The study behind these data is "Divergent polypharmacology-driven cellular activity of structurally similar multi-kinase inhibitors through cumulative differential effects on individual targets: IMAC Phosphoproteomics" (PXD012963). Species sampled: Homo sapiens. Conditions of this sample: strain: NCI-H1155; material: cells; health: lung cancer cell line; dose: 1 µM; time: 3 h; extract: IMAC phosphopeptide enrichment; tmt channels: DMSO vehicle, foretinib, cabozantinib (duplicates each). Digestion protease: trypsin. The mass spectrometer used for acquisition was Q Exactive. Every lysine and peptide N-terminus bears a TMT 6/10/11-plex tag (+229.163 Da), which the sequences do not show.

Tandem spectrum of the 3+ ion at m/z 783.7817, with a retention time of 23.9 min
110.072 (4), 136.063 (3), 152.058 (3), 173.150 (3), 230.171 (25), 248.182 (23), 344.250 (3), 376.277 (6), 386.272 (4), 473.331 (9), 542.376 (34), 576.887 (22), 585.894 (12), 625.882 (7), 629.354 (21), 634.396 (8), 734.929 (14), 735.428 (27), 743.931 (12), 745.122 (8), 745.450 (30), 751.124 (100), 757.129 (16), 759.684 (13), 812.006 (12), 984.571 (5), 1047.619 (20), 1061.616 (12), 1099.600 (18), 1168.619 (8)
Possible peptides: {"RAGDLLEDS(+79.97)PKRPK": "firm, 99%"}
PTMs: phosphorylation on S9
Elemental formula: C91[13C]12H177N25[15N]3O31P
Bond coverage: 7 of 13
Protein: Hepatoma-derived growth factor (HDGF, P51858)
Position in protein: 157-170
Ions assigned: 376.277 is y1, 473.331 is y2, 542.376 is y5++, 625.882 is y6++, 386.272 is b1, 629.354 is b4, 984.571 is b7, 1099.600 is b8, 576.887 is y6-H3PO4++, 634.396 is y7-H3PO4++, 812.006 is y10-H3PO4++, 1168.619 is b9-H3PO4, 751.124 is precursor-H3PO4+++, 230.171 is intact tag